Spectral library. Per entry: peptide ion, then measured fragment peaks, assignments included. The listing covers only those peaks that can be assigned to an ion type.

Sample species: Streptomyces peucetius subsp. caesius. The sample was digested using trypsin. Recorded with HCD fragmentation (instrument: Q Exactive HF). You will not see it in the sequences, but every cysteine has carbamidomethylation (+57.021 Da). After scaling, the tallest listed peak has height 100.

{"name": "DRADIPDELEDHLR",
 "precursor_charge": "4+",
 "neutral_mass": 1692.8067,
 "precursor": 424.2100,
 "peakList": [
  {"mz": 158.093, "int": 3.6, "ion": "y1-NH3"},
  {"mz": 175.119, "int": 26.0, "ion": "y1"},
  {"mz": 185.092, "int": 10.2, "ion": "internal PD-CO"},
  {"mz": 213.087, "int": 15.6, "ion": "internal PD"},
  {"mz": 213.136, "int": 4.1, "ion": "y3^2"},
  {"mz": 215.139, "int": 4.9, "ion": "internal EL-CO"},
  {"mz": 217.082, "int": 7.4, "ion": "internal DE-CO"},
  {"mz": 223.157, "int": 3.2, "ion": "internal HL-CO"},
  {"mz": 243.133, "int": 3.5, "ion": "internal EL"},
  {"mz": 245.077, "int": 12.7, "ion": "internal DE"},
  {"mz": 251.149, "int": 3.0, "ion": "internal HL"},
  {"mz": 255.109, "int": 8.9, "ion": "b2-NH3"},
  {"mz": 270.647, "int": 4.5, "ion": "y4^2"},
  {"mz": 272.137, "int": 6.6, "ion": "b2"},
  {"mz": 288.203, "int": 10.8, "ion": "y2"},
  {"mz": 315.178, "int": 3.4, "ion": "a3"},
  {"mz": 326.168, "int": 3.0, "ion": "y5-H2O^2"},
  {"mz": 342.130, "int": 7.8, "ion": "internal PDE"},
  {"mz": 343.172, "int": 13.9, "ion": "b3"},
  {"mz": 375.185, "int": 5.3, "ion": "y9^3"},
  {"mz": 391.711, "int": 8.9, "ion": "y6^2"},
  {"mz": 447.228, "int": 2.9, "ion": "y7-H2O^2"},
  {"mz": 458.200, "int": 100.0, "ion": "b4"},
  {"mz": 513.747, "int": 3.8, "ion": "y8^2"},
  {"mz": 540.288, "int": 11.5, "ion": "y4"},
  {"mz": 562.272, "int": 3.5, "ion": "y9^2"},
  {"mz": 571.284, "int": 14.7, "ion": "b5"},
  {"mz": 651.324, "int": 3.0, "ion": "y5-H2O"},
  {"mz": 669.332, "int": 16.8, "ion": "y5"},
  {"mz": 911.472, "int": 4.3, "ion": "y7"},
  {"mz": 1026.487, "int": 9.2, "ion": "y8"}
]}
Confidence: almost certain

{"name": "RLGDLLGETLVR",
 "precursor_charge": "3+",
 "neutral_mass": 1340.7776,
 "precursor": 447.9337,
 "peakList": [
  {"mz": 102.056, "int": 9.8, "ion": "imm E"},
  {"mz": 143.118, "int": 5.1, "ion": "internal LG-CO"},
  {"mz": 158.092, "int": 4.2, "ion": "y1-NH3"},
  {"mz": 159.076, "int": 8.7, "ion": "internal GE-CO"},
  {"mz": 171.113, "int": 10.9, "ion": "internal LG"},
  {"mz": 175.119, "int": 24.3, "ion": "y1"},
  {"mz": 187.071, "int": 7.2, "ion": "internal GE"},
  {"mz": 229.118, "int": 4.0, "ion": "internal DL"},
  {"mz": 257.163, "int": 6.1, "ion": "y2-NH3"},
  {"mz": 274.187, "int": 9.3, "ion": "y2"},
  {"mz": 286.140, "int": 10.3, "ion": "internal LGD"},
  {"mz": 329.182, "int": 8.6, "ion": "y6-NH3^2"},
  {"mz": 387.272, "int": 10.8, "ion": "y3"},
  {"mz": 399.225, "int": 5.8, "ion": "internal LGDL"},
  {"mz": 442.241, "int": 100.0, "ion": "b4"},
  {"mz": 488.319, "int": 33.7, "ion": "y4"},
  {"mz": 527.333, "int": 4.5, "ion": "a5"},
  {"mz": 555.327, "int": 62.2, "ion": "b5"},
  {"mz": 617.362, "int": 5.5, "ion": "y5"},
  {"mz": 640.417, "int": 10.2, "ion": "a6"},
  {"mz": 656.374, "int": 9.2, "ion": "y6-H2O"},
  {"mz": 668.405, "int": 7.1, "ion": "b6"},
  {"mz": 674.383, "int": 64.2, "ion": "y6"}
]}
Confidence: almost certain

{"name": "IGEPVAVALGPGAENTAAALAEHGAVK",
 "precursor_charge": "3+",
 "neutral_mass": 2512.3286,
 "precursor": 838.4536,
 "peakList": [
  {"mz": 187.071, "int": 12.5, "ion": "internal GE"},
  {"mz": 197.128, "int": 64.6, "ion": "internal PV"},
  {"mz": 226.119, "int": 15.7, "ion": "internal PGA"},
  {"mz": 227.102, "int": 16.1, "ion": "internal EP"},
  {"mz": 242.150, "int": 29.3, "ion": "internal AVA"},
  {"mz": 268.166, "int": 100.0, "ion": "internal PVA"},
  {"mz": 283.141, "int": 12.9, "ion": "internal GPGA"},
  {"mz": 284.124, "int": 18.7, "ion": "internal GEP"},
  {"mz": 300.156, "int": 17.6, "ion": "b3"},
  {"mz": 339.202, "int": 12.3, "ion": "internal ALGP"},
  {"mz": 355.160, "int": 25.0, "ion": "internal PGAE"},
  {"mz": 355.237, "int": 9.9, "ion": "internal AVAL"},
  {"mz": 367.235, "int": 57.2, "ion": "internal PVAV"},
  {"mz": 374.237, "int": 25.0, "ion": "y4"},
  {"mz": 379.196, "int": 12.0, "ion": "b4-H2O"},
  {"mz": 383.195, "int": 11.7, "ion": "internal GEPV"},
  {"mz": 438.272, "int": 51.5, "ion": "internal PVAVA"},
  {"mz": 478.267, "int": 11.0, "ion": "b5-H2O"},
  {"mz": 496.277, "int": 19.4, "ion": "b5"},
  {"mz": 511.300, "int": 40.2, "ion": "y5"},
  {"mz": 551.357, "int": 24.1, "ion": "internal PVAVAL"},
  {"mz": 567.315, "int": 23.7, "ion": "b6"},
  {"mz": 640.343, "int": 24.6, "ion": "y6"},
  {"mz": 666.383, "int": 24.7, "ion": "b7"},
  {"mz": 711.382, "int": 60.5, "ion": "y7"},
  {"mz": 737.413, "int": 20.4, "ion": "b8"},
  {"mz": 795.405, "int": 13.7, "ion": "y17-NH3^2"},
  {"mz": 803.914, "int": 66.5, "ion": "y17^2"},
  {"mz": 823.414, "int": 16.4, "ion": "y18-H2O^2"},
  {"mz": 823.919, "int": 23.8, "ion": "y18-NH3^2"},
  {"mz": 824.463, "int": 41.6, "ion": "y8"},
  {"mz": 832.422, "int": 68.8, "ion": "y18^2"},
  {"mz": 888.967, "int": 25.6, "ion": "y19^2"},
  {"mz": 895.503, "int": 51.0, "ion": "y9"},
  {"mz": 924.487, "int": 11.7, "ion": "y20^2"},
  {"mz": 966.539, "int": 63.5, "ion": "y10"},
  {"mz": 1037.576, "int": 46.8, "ion": "y11"},
  {"mz": 1138.620, "int": 22.1, "ion": "y12"},
  {"mz": 1252.665, "int": 42.4, "ion": "y13"},
  {"mz": 1381.718, "int": 37.2, "ion": "y14"},
  {"mz": 1606.805, "int": 20.3, "ion": "y17"},
  {"mz": 1663.828, "int": 20.1, "ion": "y18"}
]}
Confidence: almost certain

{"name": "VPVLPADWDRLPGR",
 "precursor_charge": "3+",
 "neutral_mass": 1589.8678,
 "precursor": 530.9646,
 "peakList": [
  {"mz": 141.103, "int": 6.4, "ion": "internal PA-CO"},
  {"mz": 158.093, "int": 4.5, "ion": "y1-NH3"},
  {"mz": 159.076, "int": 5.3, "ion": "internal AD-CO"},
  {"mz": 159.092, "int": 17.6, "ion": "imm W"},
  {"mz": 165.102, "int": 9.0, "ion": "y3^2"},
  {"mz": 169.098, "int": 5.6, "ion": "internal PA"},
  {"mz": 169.134, "int": 86.5, "ion": "a2"},
  {"mz": 175.119, "int": 36.8, "ion": "y1"},
  {"mz": 185.165, "int": 11.9, "ion": "internal VL-CO"},
  {"mz": 187.071, "int": 6.0, "ion": "internal AD"},
  {"mz": 197.129, "int": 88.9, "ion": "b2"},
  {"mz": 213.160, "int": 4.1, "ion": "internal VL"},
  {"mz": 284.124, "int": 7.9, "ion": "internal PAD"},
  {"mz": 296.197, "int": 8.0, "ion": "b3"},
  {"mz": 299.694, "int": 13.9, "ion": "y5^2"},
  {"mz": 310.213, "int": 17.3, "ion": "internal PVL"},
  {"mz": 312.170, "int": 5.3, "ion": "y3-NH3"},
  {"mz": 329.192, "int": 11.2, "ion": "y3"},
  {"mz": 442.279, "int": 10.5, "ion": "y4"},
  {"mz": 450.246, "int": 44.3, "ion": "y7^2"},
  {"mz": 497.944, "int": 4.4, "ion": "y13^3"},
  {"mz": 583.296, "int": 10.7, "ion": "y10-NH3^2"},
  {"mz": 585.229, "int": 7.6, "ion": "internal PADWD"},
  {"mz": 591.805, "int": 100.0, "ion": "y10^2"},
  {"mz": 598.378, "int": 9.6, "ion": "y5"},
  {"mz": 639.339, "int": 4.2, "ion": "y11-H2O^2"},
  {"mz": 648.347, "int": 64.3, "ion": "y11^2"},
  {"mz": 697.881, "int": 47.4, "ion": "y12^2"},
  {"mz": 746.403, "int": 27.6, "ion": "y13^2"},
  {"mz": 1068.525, "int": 4.6, "ion": "y9-NH3"}
]}
Confidence: almost certain

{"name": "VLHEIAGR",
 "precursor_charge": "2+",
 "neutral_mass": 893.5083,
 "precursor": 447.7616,
 "peakList": [
  {"mz": 72.081, "int": 20.3, "ion": "imm V"},
  {"mz": 84.045, "int": 5.2, "ion": "imm E-H2O"},
  {"mz": 86.097, "int": 61.2, "ion": "imm L/I"},
  {"mz": 101.071, "int": 3.3, "ion": "internal AG-CO"},
  {"mz": 102.056, "int": 4.3, "ion": "imm E"},
  {"mz": 110.072, "int": 60.9, "ion": "imm H"},
  {"mz": 129.066, "int": 4.5, "ion": "internal AG"},
  {"mz": 175.120, "int": 17.9, "ion": "y1"},
  {"mz": 185.165, "int": 27.0, "ion": "a2"},
  {"mz": 215.115, "int": 4.3, "ion": "y2-NH3"},
  {"mz": 239.113, "int": 5.2, "ion": "internal HE-CO"},
  {"mz": 249.098, "int": 4.0, "ion": "internal HE-H2O"},
  {"mz": 251.151, "int": 9.0, "ion": "internal LH"},
  {"mz": 267.109, "int": 17.0, "ion": "internal HE"},
  {"mz": 303.179, "int": 9.6, "ion": "y3"},
  {"mz": 332.207, "int": 3.9, "ion": "b3-H2O"},
  {"mz": 341.685, "int": 100.0, "ion": "y6^2"},
  {"mz": 350.219, "int": 10.4, "ion": "b3"},
  {"mz": 380.195, "int": 4.0, "ion": "internal LHE"},
  {"mz": 398.228, "int": 18.7, "ion": "y7^2"},
  {"mz": 416.263, "int": 31.4, "ion": "y4"},
  {"mz": 527.295, "int": 3.9, "ion": "y5-H2O"},
  {"mz": 545.305, "int": 55.3, "ion": "y5"},
  {"mz": 682.365, "int": 19.4, "ion": "y6"}
]}
Confidence: almost certain